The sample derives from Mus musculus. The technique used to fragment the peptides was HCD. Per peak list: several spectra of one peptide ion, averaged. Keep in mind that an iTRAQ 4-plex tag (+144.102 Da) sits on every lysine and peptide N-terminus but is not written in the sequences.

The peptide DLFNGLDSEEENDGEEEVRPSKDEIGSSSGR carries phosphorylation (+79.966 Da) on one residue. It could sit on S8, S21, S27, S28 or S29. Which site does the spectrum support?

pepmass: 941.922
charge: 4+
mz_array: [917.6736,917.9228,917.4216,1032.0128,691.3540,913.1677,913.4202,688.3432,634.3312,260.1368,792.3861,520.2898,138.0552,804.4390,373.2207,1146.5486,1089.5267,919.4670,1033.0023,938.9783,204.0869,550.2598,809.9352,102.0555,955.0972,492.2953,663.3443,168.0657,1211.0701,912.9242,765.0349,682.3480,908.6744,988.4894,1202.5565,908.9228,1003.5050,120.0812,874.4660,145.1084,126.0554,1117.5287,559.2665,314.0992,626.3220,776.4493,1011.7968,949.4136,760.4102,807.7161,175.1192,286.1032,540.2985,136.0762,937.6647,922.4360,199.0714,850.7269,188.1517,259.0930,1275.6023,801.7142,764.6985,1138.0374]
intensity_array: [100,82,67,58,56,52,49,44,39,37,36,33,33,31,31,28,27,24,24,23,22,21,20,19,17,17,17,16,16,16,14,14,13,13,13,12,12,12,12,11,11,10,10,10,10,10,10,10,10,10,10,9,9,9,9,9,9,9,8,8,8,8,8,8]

Site: S8. Peptide: DLFNGLDS(+79.97)EEENDGEEEVRPSKDEIGSSSGR. When tested against y18^3 at 688.3432, y18^2 at 1032.0128 and y20^2 at 1146.5486, the placement at S8 holds and the placement at S21 does not. Looking at y18^3 at 688.3432, y8 at 792.3861 and y18^2 at 1032.0128, the match is with S8, not with S27. There is a fit between y18^3 at 688.3432, y8 at 792.3861 and y18^2 at 1032.0128 and S8, and none between y18^3 at 688.3432, y8 at 792.3861 and y18^2 at 1032.0128 and S28.

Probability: 99%
Ion assignments: 102.0555 -> imm. E | 120.0812 -> imm. F | 145.1084 -> intact tag | 175.1192 -> y1 | 259.0930 -> int. EE | 260.1368 -> b1 | 373.2207 -> b2 | 492.2953 -> a3 | 520.2898 -> b3 | 540.2985 -> y14^3 | 550.2598 -> y6 | 626.3220 -> y16^3 | 634.3312 -> b4 | 663.3443 -> y7 | 682.3480 -> y12^2 | 688.3432 -> y18^3 | 691.3540 -> b5 | 764.6985 -> y20^3 | 765.0349 -> y20^3 13C | 776.4493 -> a6 | 792.3861 -> y8 | 804.4390 -> b6 | 807.7161 -> y21^3 | 809.9352 -> y14^2 | 850.7269 -> y22^3 | 874.4660 -> y15^2 | 917.4216 -> precursor-H3PO4^4 | 917.6736 -> precursor-H3PO4^4 13C | 917.9228 -> precursor-H3PO4^4 13C2 | 919.4670 -> b7 | 937.6647 -> precursor-NH3^4 | 938.9783 -> y16^2 | 949.4136 -> y24^3 | 988.4894 -> b8-H3PO4 | 1003.5050 -> y17^2 | 1032.0128 -> y18^2 | 1089.5267 -> y19^2 | 1117.5287 -> b9-H3PO4 | 1138.0374 -> y20-NH3^2 | 1146.5486 -> y20^2 | 1202.5565 -> y21-NH3^2 | 1211.0701 -> y21^2